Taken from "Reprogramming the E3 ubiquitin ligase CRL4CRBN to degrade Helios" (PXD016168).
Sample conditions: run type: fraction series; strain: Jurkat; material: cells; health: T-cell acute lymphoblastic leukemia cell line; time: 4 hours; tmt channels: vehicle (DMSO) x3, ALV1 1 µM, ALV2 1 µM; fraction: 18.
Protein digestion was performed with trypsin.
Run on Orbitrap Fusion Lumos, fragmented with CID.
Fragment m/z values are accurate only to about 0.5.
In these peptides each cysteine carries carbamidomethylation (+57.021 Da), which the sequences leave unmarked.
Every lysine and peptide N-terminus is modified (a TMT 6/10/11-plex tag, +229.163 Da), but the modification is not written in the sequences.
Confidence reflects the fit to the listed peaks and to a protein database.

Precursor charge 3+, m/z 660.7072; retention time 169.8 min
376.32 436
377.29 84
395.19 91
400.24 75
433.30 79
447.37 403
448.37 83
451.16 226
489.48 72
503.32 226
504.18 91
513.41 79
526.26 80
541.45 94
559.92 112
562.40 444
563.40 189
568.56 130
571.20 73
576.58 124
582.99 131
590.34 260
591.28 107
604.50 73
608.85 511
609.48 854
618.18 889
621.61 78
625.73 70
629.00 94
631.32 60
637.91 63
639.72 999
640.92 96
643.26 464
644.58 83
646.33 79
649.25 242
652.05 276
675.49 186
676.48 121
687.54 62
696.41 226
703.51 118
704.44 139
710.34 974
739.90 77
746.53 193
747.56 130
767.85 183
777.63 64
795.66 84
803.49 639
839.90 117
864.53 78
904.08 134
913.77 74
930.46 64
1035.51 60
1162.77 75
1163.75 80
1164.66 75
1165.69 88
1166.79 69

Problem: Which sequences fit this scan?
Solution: QTLFDAETVALDAK [confident]

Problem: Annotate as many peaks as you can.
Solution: 376.32 y1; 377.29 y1+i; 447.37 y2; 448.37 y2+i; 562.40 y3; 563.40 y3+i; 568.56 b8(2+); 608.85 b9-H2O(2+); 618.18 b9(2+); 631.32 y10(2+); 644.58 b10-H2O(2+); 675.49 y4; 710.34 b11(2+); 746.53 y5

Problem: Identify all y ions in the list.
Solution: y1, y2, y3, y4, y5 and y10.

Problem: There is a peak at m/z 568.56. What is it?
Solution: The annotation at m/z 568.56 is b8(2+), which stands for the first 8 residues (QTLFDAET), charge 2+.